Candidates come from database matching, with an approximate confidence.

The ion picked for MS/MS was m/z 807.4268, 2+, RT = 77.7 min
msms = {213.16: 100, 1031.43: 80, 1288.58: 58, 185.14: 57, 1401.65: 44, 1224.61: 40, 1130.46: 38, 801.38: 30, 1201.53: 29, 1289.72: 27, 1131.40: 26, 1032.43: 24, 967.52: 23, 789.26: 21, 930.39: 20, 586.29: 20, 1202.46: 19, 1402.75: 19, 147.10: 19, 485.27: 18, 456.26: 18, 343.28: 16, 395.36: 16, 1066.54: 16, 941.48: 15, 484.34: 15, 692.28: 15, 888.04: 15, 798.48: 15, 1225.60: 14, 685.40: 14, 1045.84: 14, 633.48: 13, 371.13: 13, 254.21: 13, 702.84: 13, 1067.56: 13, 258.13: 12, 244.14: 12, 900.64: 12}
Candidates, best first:
1. VLLSAVTENTYLM(diox)K	fairly confident
Mods: dioxidation on M13
Formula: C71H120N16O24S
Calculated mass: 1612.8382 Da
Precursor mass error: +0.5 ppm
Share of listed intensity explained: 69%
Cleavages seen: 9 of 13
Source protein: Vitellogenin 4 precursor (vtg4, A0A8M1NAN4)
Location: 58-71
Precursor neutral mass: 1612.839 Da
Matched peaks:
- 147.10: y1
- 185.14: a2
- 213.16: b2
- 395.36: b4-H2O
- 456.26: a5
- 484.34: b5
- 586.29: y4
- 692.28: y12-H2O(2+)
- 798.48: prec-H2O(2+)
- 801.38: y6
- 930.39: y7
- 1031.43: y8
- 1032.43: y8 isotope
- 1130.46: y9
- 1131.40: y9 isotope
- 1201.53: y10
- 1202.46: y10 isotope
- 1288.58: y11
- 1289.72: y11 isotope
- 1401.65: y12
- 1402.75: y12 isotope

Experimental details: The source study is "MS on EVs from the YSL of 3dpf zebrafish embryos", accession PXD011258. The sample material stems from Danio rerio. Sample details: material: extracellular vesicles. Digestion was done with trypsin. The fragmentation method was HCD, and the measurements were made on LTQ Orbitrap. MS2 resolution: low (0.5 m/z tolerance).